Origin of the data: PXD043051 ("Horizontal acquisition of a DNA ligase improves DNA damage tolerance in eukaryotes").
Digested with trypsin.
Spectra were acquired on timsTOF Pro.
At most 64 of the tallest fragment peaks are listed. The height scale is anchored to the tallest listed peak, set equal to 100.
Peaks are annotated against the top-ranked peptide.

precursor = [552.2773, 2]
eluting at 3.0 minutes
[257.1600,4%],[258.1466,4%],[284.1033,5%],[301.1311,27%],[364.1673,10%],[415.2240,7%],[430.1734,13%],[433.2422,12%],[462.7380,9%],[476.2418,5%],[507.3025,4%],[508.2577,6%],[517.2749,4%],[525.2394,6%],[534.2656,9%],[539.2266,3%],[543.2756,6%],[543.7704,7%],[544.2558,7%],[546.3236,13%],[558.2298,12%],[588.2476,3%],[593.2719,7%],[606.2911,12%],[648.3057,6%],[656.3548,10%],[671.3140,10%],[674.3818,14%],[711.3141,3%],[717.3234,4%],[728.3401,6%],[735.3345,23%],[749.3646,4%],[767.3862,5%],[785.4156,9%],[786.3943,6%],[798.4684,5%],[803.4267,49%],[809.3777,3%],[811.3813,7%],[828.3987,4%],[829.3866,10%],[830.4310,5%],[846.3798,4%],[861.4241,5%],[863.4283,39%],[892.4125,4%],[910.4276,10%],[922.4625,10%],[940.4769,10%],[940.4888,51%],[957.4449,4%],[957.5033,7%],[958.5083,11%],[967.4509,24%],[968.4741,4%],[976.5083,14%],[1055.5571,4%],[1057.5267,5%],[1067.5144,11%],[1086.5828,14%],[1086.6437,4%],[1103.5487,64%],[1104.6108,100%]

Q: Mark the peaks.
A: {"y_4+": 433.24, "y_5+": 546.32, "y_6+": 674.38, "y_7+": 803.43, "y_8+": 940.49, "b_2+": 301.13, "b_3+": 430.17, "b_4+": 558.23, "b_5+": 671.31, "b_6+": 728.34, "b_7+": 829.39, "b_8+": 957.44, "y_2-H2O+": 257.16, "y_2-NH3+": 258.15, "y_7-H2O+": 785.42, "y_7-NH3+": 786.39, "b_6-NH3+": 711.31, "b_7-H2O+": 811.38, "precursor-H2O++": 543.28, "precursor-NH3++": 543.77, "precursor+": 1103.55}

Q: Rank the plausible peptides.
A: YHEQLGTQK - 0.99
Apparently also in the isolation window: HGTYENVER/2 at m/z 552.76, with y_4+ 517.27, y_6+ 809.38, y_7+ 910.43, y_8+ 967.45